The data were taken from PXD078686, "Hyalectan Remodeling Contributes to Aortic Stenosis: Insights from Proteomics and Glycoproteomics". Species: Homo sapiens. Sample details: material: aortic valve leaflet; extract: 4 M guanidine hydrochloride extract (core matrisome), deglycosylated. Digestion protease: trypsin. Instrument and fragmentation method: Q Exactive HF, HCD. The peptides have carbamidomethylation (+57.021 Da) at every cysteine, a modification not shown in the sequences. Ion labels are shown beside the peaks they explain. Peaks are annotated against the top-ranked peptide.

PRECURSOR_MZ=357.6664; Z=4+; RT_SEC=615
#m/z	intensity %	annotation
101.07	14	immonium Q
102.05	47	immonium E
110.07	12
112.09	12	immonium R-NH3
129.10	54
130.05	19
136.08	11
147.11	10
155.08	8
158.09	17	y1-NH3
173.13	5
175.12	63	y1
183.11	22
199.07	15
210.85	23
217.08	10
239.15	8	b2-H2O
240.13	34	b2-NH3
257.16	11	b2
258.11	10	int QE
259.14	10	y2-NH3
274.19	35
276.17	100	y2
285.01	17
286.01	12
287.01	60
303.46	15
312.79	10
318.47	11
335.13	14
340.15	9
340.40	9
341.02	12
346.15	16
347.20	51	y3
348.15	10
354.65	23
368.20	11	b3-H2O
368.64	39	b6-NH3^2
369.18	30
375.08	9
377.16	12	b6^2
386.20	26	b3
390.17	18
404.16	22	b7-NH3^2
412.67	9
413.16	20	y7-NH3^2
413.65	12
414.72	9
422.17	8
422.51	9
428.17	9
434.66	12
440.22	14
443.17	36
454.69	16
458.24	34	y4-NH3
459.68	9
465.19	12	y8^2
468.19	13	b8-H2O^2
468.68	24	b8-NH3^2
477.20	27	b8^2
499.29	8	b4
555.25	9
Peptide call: KQELSEAEQATR plus a calcium ion in place of two protons (+37.947 Da), site not determined
Certainty: 0.90
Source protein: Complement C3 (C3, P01024)
Organism: Homo sapiens